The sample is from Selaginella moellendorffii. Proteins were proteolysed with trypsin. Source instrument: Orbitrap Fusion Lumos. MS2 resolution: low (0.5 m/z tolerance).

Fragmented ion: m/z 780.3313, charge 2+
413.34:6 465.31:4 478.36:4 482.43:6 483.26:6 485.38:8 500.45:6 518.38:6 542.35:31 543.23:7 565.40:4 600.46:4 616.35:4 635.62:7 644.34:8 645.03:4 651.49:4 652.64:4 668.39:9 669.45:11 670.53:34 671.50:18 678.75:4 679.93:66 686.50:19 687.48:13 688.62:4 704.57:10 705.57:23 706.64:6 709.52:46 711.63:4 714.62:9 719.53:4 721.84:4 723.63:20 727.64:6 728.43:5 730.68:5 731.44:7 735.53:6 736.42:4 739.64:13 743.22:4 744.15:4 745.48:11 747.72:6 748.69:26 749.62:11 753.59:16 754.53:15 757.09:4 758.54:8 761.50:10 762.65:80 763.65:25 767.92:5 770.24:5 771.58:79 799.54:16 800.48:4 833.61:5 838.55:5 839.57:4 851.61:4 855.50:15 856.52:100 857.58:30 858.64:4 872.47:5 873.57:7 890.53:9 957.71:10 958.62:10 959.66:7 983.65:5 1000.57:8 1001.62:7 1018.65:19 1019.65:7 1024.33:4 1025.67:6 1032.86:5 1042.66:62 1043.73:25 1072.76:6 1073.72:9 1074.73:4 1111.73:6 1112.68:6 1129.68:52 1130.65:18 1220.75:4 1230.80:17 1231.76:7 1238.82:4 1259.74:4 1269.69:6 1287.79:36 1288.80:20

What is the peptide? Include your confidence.
1. NSAGTSWGEQGYM[Oxidation]R: firm

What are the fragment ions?
413.34 → b5-H2O
485.38 → y3
500.45 → b6-H2O
518.38 → b6
542.35 → y4
543.23 → y4 isotope
670.53 → y5
671.50 → y5 isotope
679.93 → y12++
686.50 → b7-H2O
704.57 → b7
714.62 → y13-H2O++
723.63 → y13++
761.50 → b8
771.58 → precursor-H2O++
799.54 → y6
800.48 → y6 isotope
838.55 → y7-H2O
856.52 → y7
857.58 → y7 isotope
872.47 → b9-H2O
873.57 → b9-NH3
890.53 → b9
1000.57 → b10-H2O
1018.65 → b10
1019.65 → b10 isotope
1025.67 → y8-NH3
1042.66 → y8
1043.73 → y8 isotope
1111.73 → y9-H2O
1112.68 → y9-NH3
1129.68 → y9
1130.65 → y9 isotope
1220.75 → b12-H2O
1230.80 → y10
1231.76 → y10 isotope
1238.82 → b12
1269.69 → y11-H2O
1287.79 → y11
1288.80 → y11 isotope

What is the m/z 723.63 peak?
Ion: y13++. m/z: 723.63. Corresponds to the last 13 residues (SAGTSWGEQGYMR), charge 2+.

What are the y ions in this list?
y3, y4, y5, y6, y7, y8, y9, y10, y11, y12 and y13.

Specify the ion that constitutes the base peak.
The m/z 856.52 peak is y7, meaning the last 7 residues (GEQGYMR), charge 1+.